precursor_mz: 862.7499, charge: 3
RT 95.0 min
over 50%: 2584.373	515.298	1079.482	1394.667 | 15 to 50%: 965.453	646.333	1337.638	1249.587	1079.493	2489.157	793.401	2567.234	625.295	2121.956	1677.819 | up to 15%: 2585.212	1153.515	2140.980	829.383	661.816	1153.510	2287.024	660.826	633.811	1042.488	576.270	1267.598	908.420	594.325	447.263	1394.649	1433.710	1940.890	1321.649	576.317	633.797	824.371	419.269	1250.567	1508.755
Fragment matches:
y5: 515.298
y6 +M: 646.333
y7 +F: 793.401
y8 +D: 908.420
y9 +G: 965.453
y10 +N: 1079.493
y12 +GL: 1249.587
y12++: 625.295
y13++ +A: 660.826
y14 +L: 1433.710
y21: 2287.024
b4: 447.263
b5 +F: 594.325
b10: 1153.515
b12 +LA: 1337.638
b13 +G: 1394.667
b18: 1940.890
y20-H2O: 2121.956
b5-H2O: 576.317
Interpretation: VSLFFNDSDQLAGLNGDFMPGVSR [99%]
Precursor error: +2.3 ppm
Matched intensity: 55%
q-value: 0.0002
Measured neutral mass: 2585.228 Da
Order taken from the database: V1-L3, N6-Q10, P20-R24

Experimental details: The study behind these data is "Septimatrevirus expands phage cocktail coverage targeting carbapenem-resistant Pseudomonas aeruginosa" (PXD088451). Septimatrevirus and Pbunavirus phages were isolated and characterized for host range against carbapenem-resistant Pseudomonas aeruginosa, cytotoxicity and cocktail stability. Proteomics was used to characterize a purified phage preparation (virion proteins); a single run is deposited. For digestion, trypsin was used. Spectra from timsTOF HT.